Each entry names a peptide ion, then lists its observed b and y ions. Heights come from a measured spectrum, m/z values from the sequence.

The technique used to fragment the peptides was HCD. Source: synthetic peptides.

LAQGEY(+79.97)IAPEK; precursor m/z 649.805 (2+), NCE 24
mz=557.744 int=100 = y(9)^2
mz=986.423 int=77 = y(8)
mz=373.208 int=50 = y(3)
mz=593.263 int=33 = y(10)^2
mz=313.187 int=20 = b(3)
mz=444.245 int=20 = y(4)
mz=926.402 int=16 = b(8)
mz=185.128 int=15 = b(2)
mz=800.359 int=12 = y(6)
mz=929.402 int=8 = y(7)
mz=557.329 int=6 = y(5)
mz=742.281 int=6 = b(6)
mz=855.365 int=5 = b(7)
mz=1185.519 int=5 = y(10)
mz=147.113 int=4 = y(1)
mz=370.208 int=2 = b(4)
mz=465.204 int=2 = y(7)^2
mz=499.251 int=2 = b(5)
mz=1114.482 int=2 = y(9)
mz=493.715 int=1 = y(8)^2

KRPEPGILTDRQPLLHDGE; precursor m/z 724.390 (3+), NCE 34
mz=858.002 int=100 = b(15)^2
mz=801.460 int=58 = b(14)^2
mz=457.168 int=51 = y(4)
mz=696.391 int=33 = b(12)^2
mz=632.362 int=21 = b(11)^2
mz=285.203 int=19 = b(2)
mz=511.299 int=14 = b(4)
mz=148.060 int=11 = y(1)
mz=570.252 int=10 = y(5)
mz=778.457 int=10 = b(7)
mz=665.373 int=9 = b(6)
mz=389.732 int=8 = b(7)^2
mz=532.778 int=7 = y(9)^2
mz=830.936 int=7 = y(15)^2
mz=926.531 int=7 = b(16)^2
mz=1107.616 int=7 = b(10)
mz=446.274 int=6 = b(8)^2
mz=780.389 int=6 = y(7)
mz=744.918 int=5 = b(13)^2
mz=205.082 int=4 = y(2)
mz=320.109 int=4 = y(3)
mz=943.984 int=3 = y(17)^2
mz=333.190 int=2 = b(6)^2
mz=554.311 int=2 = b(10)^2
mz=891.541 int=2 = b(8)
mz=1064.548 int=2 = y(9)
mz=1280.623 int=1 = y(11)

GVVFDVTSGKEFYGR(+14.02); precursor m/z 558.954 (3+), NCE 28
mz=710.349 int=100 = y(12)^2
mz=759.883 int=75 = y(13)^2
mz=636.815 int=58 = y(11)^2
mz=579.301 int=23 = y(10)^2
mz=529.767 int=19 = y(9)^2
mz=157.097 int=18 = b(2)
mz=1058.526 int=16 = y(9)
mz=957.479 int=14 = y(8)
mz=870.447 int=12 = y(7)
mz=685.330 int=11 = y(5)
mz=256.166 int=9 = b(3)
mz=479.243 int=8 = y(8)^2
mz=556.288 int=5 = y(4)
mz=246.156 int=3 = y(2)
mz=409.219 int=3 = y(3)
mz=813.425 int=3 = y(6)
mz=1272.622 int=3 = y(11)
mz=189.135 int=2 = y(1)
mz=435.727 int=2 = y(7)^2
mz=1157.595 int=1 = y(10)

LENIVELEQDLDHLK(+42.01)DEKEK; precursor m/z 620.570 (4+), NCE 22
mz=746.381 int=100 = y(18)^3
mz=770.386 int=53 = y(12)^2
mz=670.672 int=48 = y(16)^3
mz=834.907 int=37 = y(13)^2
mz=243.134 int=32 = b(2)
mz=706.357 int=29 = y(11)^2
mz=1005.505 int=28 = y(16)^2
mz=789.396 int=27 = y(19)^3
mz=698.372 int=22 = b(6)
mz=891.449 int=22 = y(14)^2
mz=955.971 int=22 = y(15)^2
mz=470.261 int=17 = b(4)
mz=594.635 int=17 = y(14)^3
mz=708.367 int=13 = y(17)^3
mz=811.456 int=12 = b(7)
mz=357.177 int=11 = b(3)
mz=569.329 int=11 = b(5)
mz=637.650 int=11 = y(15)^3
mz=513.927 int=9 = y(12)^3
mz=556.941 int=9 = y(13)^3
mz=592.301 int=7 = y(9)^2
mz=147.113 int=5 = y(1)
mz=940.499 int=2 = b(8)

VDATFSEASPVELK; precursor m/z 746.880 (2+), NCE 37
mz=215.103 int=100 = b(2)
mz=585.361 int=84 = y(5)
mz=959.504 int=61 = y(9)
mz=672.393 int=38 = y(6)
mz=286.140 int=31 = b(3)
mz=743.430 int=29 = y(7)
mz=1106.573 int=26 = y(10)
mz=260.197 int=25 = y(2)
mz=389.239 int=23 = y(3)
mz=872.472 int=19 = y(8)
mz=147.113 int=16 = y(1)
mz=387.187 int=11 = b(4)
mz=1207.620 int=9 = y(11)
mz=488.308 int=3 = y(4)
mz=1278.658 int=3 = y(12)
mz=1393.685 int=3 = y(13)
mz=534.256 int=1 = b(5)

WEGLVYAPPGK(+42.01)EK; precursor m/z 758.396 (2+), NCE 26
mz=697.388 int=100 = y(6)
mz=931.488 int=64 = y(8)
mz=1030.557 int=36 = y(9)
mz=768.425 int=35 = y(7)
mz=1200.662 int=21 = y(11)
mz=373.151 int=20 = b(3)
mz=316.129 int=18 = b(2)
mz=486.235 int=14 = b(4)
mz=585.303 int=11 = b(5)
mz=819.404 int=7 = b(7)
mz=600.335 int=6 = y(5)
mz=748.366 int=4 = b(6)
mz=1143.641 int=3 = y(10)
mz=1329.705 int=2 = y(12)
mz=276.155 int=1 = y(2)
mz=503.282 int=1 = y(4)

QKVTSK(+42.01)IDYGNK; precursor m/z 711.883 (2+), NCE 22
mz=1067.537 int=100 = y(9)
mz=1166.605 int=100 = y(10)
mz=481.241 int=90 = y(4)
mz=356.229 int=57 = b(3)
mz=942.525 int=47 = b(8)
mz=596.267 int=35 = y(5)
mz=966.489 int=33 = y(8)
mz=647.854 int=27 = y(11)^2
mz=709.352 int=25 = y(6)
mz=257.161 int=21 = b(2)
mz=318.177 int=17 = y(3)
mz=879.457 int=16 = y(7)
mz=147.113 int=11 = y(1)
mz=457.277 int=11 = b(4)
mz=638.830 int=11 = b(11)^2
mz=827.499 int=11 = b(7)
mz=1105.589 int=5 = b(9)
mz=714.414 int=4 = b(6)
mz=261.156 int=3 = y(2)

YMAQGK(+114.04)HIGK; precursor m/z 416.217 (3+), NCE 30
mz=753.437 int=100 = y(6)
mz=476.770 int=75 = y(8)^2
mz=204.134 int=62 = y(2)
mz=542.290 int=42 = y(9)^2
mz=454.277 int=23 = y(4)
mz=317.218 int=20 = y(3)
mz=147.113 int=17 = y(1)
mz=696.415 int=17 = y(5)
mz=377.222 int=16 = y(6)^2
mz=295.111 int=15 = b(2)
mz=952.532 int=12 = y(8)
mz=441.251 int=10 = y(7)^2
mz=881.495 int=7 = y(7)

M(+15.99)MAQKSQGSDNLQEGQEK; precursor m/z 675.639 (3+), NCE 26
mz=873.916 int=100 = y(16)^2
mz=718.337 int=66 = y(6)
mz=654.290 int=54 = b(12)^2
mz=590.278 int=43 = y(5)
mz=461.235 int=34 = y(4)
mz=279.083 int=33 = b(2)
mz=831.421 int=26 = y(7)
mz=597.748 int=24 = b(11)^2
mz=540.726 int=22 = b(10)^2
mz=945.464 int=21 = y(8)
mz=1060.491 int=16 = y(9)
mz=774.368 int=15 = y(14)^2
mz=838.398 int=14 = y(15)^2
mz=350.120 int=13 = b(3)
mz=276.155 int=11 = y(2)
mz=478.179 int=11 = b(4)
mz=1204.544 int=11 = y(11)
mz=939.437 int=10 = y(17)^2
mz=1194.488 int=9 = b(11)
mz=147.113 int=8 = y(1)
mz=1080.445 int=8 = b(10)
mz=1307.572 int=8 = b(12)
mz=710.321 int=7 = y(13)^2
mz=1147.523 int=7 = y(10)
mz=693.306 int=6 = b(6)
mz=939.901 int=6 = b(17)^2
mz=666.805 int=5 = y(12)^2
mz=821.364 int=5 = b(7)
mz=416.214 int=4 = y(7)^2
mz=606.274 int=4 = b(5)
mz=1332.603 int=4 = y(12)